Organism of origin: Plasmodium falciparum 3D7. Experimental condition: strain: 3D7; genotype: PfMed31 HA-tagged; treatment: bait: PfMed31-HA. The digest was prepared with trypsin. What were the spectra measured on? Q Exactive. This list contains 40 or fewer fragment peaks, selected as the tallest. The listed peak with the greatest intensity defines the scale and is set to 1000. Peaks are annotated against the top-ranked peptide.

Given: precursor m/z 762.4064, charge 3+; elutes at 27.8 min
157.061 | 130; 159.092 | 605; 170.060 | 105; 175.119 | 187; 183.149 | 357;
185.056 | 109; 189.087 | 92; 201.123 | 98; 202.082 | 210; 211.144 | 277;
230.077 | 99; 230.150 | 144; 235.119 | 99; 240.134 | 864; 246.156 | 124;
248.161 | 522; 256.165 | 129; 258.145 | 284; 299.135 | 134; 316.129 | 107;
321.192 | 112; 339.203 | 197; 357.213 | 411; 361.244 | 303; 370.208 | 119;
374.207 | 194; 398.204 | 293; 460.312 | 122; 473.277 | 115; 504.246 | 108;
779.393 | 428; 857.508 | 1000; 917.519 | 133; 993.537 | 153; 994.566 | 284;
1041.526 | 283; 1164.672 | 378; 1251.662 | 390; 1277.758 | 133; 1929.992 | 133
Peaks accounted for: none made
Best candidate: unassigned
Precursor neutral mass: 2284.197 Da